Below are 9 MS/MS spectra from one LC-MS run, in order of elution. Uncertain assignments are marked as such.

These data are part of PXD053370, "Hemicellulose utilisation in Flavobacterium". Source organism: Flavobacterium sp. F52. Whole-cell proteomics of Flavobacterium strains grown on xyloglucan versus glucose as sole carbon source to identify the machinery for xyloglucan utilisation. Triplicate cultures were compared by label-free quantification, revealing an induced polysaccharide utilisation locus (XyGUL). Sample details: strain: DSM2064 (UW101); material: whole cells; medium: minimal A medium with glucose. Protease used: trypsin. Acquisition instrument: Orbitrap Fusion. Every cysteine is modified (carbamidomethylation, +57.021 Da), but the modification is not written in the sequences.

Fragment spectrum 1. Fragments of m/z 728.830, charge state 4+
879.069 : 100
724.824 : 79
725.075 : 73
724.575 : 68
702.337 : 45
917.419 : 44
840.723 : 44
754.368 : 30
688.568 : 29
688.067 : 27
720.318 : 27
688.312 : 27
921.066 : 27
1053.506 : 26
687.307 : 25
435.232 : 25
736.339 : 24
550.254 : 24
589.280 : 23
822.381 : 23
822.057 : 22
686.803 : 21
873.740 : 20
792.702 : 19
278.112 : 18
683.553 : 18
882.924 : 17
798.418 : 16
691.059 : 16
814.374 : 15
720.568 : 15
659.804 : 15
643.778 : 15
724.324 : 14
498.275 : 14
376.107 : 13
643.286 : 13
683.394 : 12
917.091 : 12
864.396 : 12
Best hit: YNNGSDGVPKDHGVVSADDDADGKVHSR isolated at M+1, 90%
Intensity explained: 54%
Annotated peaks:
m/z 498.275: y4+
m/z 683.394: y6+
m/z 798.418: y7+
m/z 435.232: y8++
m/z 550.254: y10++
m/z 643.286: y12++
m/z 686.803: y13++
m/z 736.339: y14++
m/z 814.374: y16++
m/z 882.924: y17++
m/z 702.337: y20+++
m/z 754.368: y22+++
m/z 792.702: y23+++
m/z 840.723: y25+++
m/z 278.112: b2+
m/z 724.324: precursor-NH3++++
m/z 687.307: y13++ iso1
m/z 724.575: precursor-NH3++++ iso1
m/z 724.824: precursor-NH3++++ iso2
m/z 725.075: precursor-NH3++++ iso3

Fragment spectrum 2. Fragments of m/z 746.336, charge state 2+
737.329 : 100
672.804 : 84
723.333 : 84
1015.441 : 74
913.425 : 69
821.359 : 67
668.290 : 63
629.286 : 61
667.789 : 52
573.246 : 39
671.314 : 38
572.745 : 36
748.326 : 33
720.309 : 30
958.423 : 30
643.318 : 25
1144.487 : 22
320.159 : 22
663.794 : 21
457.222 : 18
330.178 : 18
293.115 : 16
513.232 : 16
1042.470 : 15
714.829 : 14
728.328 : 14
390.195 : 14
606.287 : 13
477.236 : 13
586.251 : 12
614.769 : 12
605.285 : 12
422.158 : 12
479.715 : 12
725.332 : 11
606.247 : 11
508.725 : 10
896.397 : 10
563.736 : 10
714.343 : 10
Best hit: no peptide assigned

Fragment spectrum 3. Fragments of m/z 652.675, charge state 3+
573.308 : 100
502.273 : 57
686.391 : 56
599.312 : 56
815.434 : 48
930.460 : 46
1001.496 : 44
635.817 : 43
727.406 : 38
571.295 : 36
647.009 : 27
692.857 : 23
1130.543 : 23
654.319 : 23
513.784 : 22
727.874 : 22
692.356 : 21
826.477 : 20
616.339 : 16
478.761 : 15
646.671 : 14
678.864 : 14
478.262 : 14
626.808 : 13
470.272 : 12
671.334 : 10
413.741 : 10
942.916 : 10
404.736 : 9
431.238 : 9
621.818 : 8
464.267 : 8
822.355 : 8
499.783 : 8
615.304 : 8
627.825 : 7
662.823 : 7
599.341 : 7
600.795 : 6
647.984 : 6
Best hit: unidentified

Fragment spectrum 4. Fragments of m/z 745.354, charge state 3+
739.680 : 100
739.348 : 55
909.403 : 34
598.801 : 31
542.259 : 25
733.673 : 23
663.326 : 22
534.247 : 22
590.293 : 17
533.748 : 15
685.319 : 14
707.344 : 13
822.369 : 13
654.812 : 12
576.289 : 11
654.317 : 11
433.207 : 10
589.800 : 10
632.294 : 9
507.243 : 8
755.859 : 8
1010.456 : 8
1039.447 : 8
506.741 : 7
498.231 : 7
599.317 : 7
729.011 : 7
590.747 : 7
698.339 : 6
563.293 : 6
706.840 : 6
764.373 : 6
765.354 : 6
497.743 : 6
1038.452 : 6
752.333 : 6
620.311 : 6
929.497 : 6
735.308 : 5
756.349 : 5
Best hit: no reliable match

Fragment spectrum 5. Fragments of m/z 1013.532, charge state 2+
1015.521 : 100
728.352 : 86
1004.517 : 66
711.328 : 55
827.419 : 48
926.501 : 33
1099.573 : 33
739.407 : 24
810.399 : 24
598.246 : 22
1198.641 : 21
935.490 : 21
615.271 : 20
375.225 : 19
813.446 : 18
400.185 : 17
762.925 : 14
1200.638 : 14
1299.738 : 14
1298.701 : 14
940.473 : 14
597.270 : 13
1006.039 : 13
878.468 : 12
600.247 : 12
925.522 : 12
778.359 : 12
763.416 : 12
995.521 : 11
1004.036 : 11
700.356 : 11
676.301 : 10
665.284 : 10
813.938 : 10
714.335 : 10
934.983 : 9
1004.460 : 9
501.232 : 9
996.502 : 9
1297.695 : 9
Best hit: unidentified
A peptide near this m/z would explain some peaks: GVNETNIVVSSSVNHLVEK, charge 2, m/z 1013.03; its peaks: y3+ 375.225, b4+ 400.185, b5+ 501.232, b6+ 615.271, b7+ 728.352, y6+ 739.407, y10+ 1099.573, y11+ 1198.641

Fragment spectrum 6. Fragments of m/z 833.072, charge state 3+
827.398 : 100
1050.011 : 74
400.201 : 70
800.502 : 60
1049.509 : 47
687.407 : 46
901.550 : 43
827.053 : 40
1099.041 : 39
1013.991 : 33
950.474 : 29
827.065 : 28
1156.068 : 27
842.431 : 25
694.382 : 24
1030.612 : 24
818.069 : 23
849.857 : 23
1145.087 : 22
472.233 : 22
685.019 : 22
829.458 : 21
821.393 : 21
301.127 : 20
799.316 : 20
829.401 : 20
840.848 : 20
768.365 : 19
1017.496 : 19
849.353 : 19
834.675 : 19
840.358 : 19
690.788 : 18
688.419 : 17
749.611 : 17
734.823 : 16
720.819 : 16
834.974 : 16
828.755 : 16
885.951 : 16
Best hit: WNVAEESFM[Oxidation]KNNETINTLALR isolated at M+1, 75%; none of these, 25%
Annotated peaks:
m/z 687.407: y6+
m/z 800.502: y7+
m/z 901.550: y8+
m/z 301.127: b2+
m/z 400.201: b3+
m/z 799.316: b7-NH3+
m/z 840.358: b14-NH3++
m/z 827.065: precursor-NH3+++
m/z 827.398: precursor-NH3+++ iso1

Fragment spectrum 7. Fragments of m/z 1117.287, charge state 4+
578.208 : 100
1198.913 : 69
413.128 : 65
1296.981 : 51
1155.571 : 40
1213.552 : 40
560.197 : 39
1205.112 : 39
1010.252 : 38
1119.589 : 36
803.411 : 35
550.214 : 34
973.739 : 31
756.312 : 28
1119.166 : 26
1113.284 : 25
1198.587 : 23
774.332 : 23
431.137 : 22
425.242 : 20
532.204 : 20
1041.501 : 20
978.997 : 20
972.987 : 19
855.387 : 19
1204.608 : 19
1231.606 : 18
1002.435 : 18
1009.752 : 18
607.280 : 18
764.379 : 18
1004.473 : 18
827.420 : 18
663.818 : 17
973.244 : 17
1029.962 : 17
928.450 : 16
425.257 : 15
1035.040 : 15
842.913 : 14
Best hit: unassigned

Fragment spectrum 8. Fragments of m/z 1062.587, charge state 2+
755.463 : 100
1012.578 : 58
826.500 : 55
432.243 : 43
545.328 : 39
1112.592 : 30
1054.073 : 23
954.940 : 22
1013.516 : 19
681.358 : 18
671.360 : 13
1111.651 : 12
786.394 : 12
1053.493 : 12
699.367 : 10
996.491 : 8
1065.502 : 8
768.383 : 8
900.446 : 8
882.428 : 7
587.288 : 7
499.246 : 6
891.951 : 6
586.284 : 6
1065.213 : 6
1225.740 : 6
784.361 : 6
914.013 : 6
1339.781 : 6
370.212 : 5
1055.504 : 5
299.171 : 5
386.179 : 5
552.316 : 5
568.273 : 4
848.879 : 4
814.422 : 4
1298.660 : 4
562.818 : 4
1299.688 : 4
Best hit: none found

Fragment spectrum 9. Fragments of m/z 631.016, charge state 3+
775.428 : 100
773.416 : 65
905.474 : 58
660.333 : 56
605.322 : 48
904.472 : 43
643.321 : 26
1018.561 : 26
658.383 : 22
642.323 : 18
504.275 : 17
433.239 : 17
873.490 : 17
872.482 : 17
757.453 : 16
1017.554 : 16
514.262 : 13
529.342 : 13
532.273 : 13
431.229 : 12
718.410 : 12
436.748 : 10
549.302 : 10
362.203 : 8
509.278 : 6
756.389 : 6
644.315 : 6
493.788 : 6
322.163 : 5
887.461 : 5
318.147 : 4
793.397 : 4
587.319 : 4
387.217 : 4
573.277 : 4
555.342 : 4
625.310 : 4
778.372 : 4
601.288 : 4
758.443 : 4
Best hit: unidentified